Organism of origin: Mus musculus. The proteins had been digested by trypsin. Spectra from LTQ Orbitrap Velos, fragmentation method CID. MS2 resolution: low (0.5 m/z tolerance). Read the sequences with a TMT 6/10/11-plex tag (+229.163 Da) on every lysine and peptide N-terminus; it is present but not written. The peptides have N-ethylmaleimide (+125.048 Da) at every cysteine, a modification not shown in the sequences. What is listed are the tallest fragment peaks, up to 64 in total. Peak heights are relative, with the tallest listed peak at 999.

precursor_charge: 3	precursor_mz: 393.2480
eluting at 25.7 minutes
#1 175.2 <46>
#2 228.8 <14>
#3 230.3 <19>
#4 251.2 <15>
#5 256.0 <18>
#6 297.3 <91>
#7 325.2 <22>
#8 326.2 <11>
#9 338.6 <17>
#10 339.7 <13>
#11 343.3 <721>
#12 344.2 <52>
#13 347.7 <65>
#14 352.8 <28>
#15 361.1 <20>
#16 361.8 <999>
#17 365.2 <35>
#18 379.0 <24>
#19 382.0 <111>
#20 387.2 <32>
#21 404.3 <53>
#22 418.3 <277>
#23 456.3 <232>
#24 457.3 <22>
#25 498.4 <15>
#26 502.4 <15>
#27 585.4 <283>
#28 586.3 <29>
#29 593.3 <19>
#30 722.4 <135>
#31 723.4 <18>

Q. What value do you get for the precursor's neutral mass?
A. Applying (m/z − 1.00728) × 3 yields 1176.722 Da.

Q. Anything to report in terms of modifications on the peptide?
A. Modifications to report: none.

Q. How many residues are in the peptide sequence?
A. The peptide has 8 residues.

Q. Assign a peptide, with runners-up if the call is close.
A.
#1 ILEHLPAR (99%)

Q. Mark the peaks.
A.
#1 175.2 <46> y1
#2 228.8 <14> ?
#3 230.3 <19> ?
#4 251.2 <15> ?
#5 256.0 <18> ?
#6 297.3 <91> y5++
#7 325.2 <22> y3-H2O
#8 326.2 <11> ?
#9 338.6 <17> ?
#10 339.7 <13> ?
#11 343.3 <721> y3 or b1
#12 344.2 <52> ?
#13 347.7 <65> ?
#14 352.8 <28> ?
#15 361.1 <20> ?
#16 361.8 <999> y6++ or b4++
#17 365.2 <35> ?
#18 379.0 <24> ?
#19 382.0 <111> ?
#20 387.2 <32> parent-H2O+++
#21 404.3 <53> ?
#22 418.3 <277> b5++ or y7++
#23 456.3 <232> y4 or b2
#24 457.3 <22> ?
#25 498.4 <15> ?
#26 502.4 <15> ?
#27 585.4 <283> b3
#28 586.3 <29> b3 isotope
#29 593.3 <19> y5
#30 722.4 <135> y6 or b4
#31 723.4 <18> ?